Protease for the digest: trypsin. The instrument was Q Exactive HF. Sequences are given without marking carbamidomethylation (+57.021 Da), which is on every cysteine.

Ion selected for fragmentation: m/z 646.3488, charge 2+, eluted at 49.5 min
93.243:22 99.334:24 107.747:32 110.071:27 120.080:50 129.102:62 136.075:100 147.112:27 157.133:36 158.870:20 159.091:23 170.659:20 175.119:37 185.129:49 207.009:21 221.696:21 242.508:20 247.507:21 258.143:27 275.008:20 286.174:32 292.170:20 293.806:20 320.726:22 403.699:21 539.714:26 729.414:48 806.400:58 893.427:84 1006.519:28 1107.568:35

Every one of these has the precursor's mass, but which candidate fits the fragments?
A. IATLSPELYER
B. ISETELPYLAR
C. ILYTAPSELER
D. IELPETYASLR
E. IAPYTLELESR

A, namely IATLSPELYER. Matched b and y ions stand at 8 for A, 1 for B, 1 for C, 1 for D and 3 for E.

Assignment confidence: confident
Ions assigned: 136.075 imm(Y), 157.133 a2, 175.119 y1, 185.129 b2, 286.174 b3, 403.699 y6(2+), 806.400 y6, 893.427 y7, 1006.519 y8, 1107.568 y9